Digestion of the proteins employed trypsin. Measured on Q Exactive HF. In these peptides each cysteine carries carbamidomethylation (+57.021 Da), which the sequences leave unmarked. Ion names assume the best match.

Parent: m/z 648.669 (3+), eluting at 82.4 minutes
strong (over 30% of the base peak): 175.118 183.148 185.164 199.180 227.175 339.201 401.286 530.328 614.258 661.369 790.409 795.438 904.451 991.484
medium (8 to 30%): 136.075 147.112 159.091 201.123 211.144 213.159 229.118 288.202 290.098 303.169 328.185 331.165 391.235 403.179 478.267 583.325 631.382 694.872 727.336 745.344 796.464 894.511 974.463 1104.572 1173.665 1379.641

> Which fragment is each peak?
{"175.118": "y1+ +R", "288.202": "y2+ +I", "401.286": "y3+ +I", "530.328": "y4+ +E", "661.369": "y5+ +M", "790.409": "y6+ +E", "904.451": "y7+ +N", "991.484": "y8+ +S", "1104.572": "y9+ +L", "227.175": "b2+ +LI", "974.463": "y8-NH3+", "745.344": "y12-H2O++", "199.180": "a2+", "183.148": "internal IP-CO", "201.123": "internal LS", "211.144": "internal IP", "229.118": "internal DL", "339.201": "internal PIQ", "614.258": "internal PIQCD"}

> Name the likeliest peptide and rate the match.
1. LIPIQCDLSNEMEIIR (99%)

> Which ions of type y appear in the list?
y1, y2, y3, y4, y5, y6, y7, y8 and y9.

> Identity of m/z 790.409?
m/z 790.409 represents y6+, namely the last 6 residues (EMEIIR), charge 1+.

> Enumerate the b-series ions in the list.
b2.